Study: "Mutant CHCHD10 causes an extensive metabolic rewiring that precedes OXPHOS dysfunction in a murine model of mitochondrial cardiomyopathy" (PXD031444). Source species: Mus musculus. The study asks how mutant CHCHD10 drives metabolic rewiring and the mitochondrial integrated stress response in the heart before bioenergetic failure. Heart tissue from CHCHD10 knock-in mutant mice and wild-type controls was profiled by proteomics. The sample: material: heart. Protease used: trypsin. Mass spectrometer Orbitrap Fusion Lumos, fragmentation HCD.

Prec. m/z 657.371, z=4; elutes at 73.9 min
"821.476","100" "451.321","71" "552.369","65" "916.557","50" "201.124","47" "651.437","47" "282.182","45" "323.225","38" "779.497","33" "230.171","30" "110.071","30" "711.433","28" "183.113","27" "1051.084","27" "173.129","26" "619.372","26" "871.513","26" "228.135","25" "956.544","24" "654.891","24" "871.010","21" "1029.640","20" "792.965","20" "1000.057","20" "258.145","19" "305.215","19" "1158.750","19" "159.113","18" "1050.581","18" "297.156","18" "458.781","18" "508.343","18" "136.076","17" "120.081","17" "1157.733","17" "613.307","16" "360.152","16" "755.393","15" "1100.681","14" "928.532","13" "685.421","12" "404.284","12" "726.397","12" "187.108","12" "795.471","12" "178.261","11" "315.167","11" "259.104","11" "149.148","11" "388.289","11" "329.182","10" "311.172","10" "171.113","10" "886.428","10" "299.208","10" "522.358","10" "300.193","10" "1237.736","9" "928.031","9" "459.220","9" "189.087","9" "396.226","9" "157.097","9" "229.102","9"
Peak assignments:
y1: 451.321
y2: 552.369
y3: 651.437
y4: 779.497
y5: 916.557
y5(2+): 458.781
y6: 1029.640
y7: 1100.681
y8: 1237.736
y8(2+): 619.372
y9(2+): 654.891
y10(2+): 711.433
y11(2+): 792.965
y12(2+): 821.476
y13(2+): 871.010
y14(2+): 928.031
y15(2+): 956.544
y16(2+): 1000.057
y17(2+): 1050.581
b2: 201.124
b3: 300.193
b2-H2O: 183.113
b3-H2O: 282.182
b16-NH3(2+): 755.393
a2: 173.129
int GV: 157.097
int SV-CO: 159.113
int VA: 171.113
int SV: 187.108
int TS: 189.087
int QV: 228.135
int SVA: 258.145
int SGN: 259.104
int QVT-H2O: 311.172
int SVAG: 315.167
int QVT: 329.182
int TSGN: 360.152
H immonium: 110.071
Y immonium: 136.076
whole tag: 305.215
y13(2+) 13C: 871.513
y14(2+) 13C: 928.532
y17(2+) 13C: 1051.084
Best match: ISVAGVTSGNVGYLAHAIHQVTK[TMTpro]
How sure: near certain
Modified residues: a TMTpro tag on K23
Calculated mass: 2625.4563 Da
Intensity explained: 78%
Backbone bonds with an ion: 19 of 22
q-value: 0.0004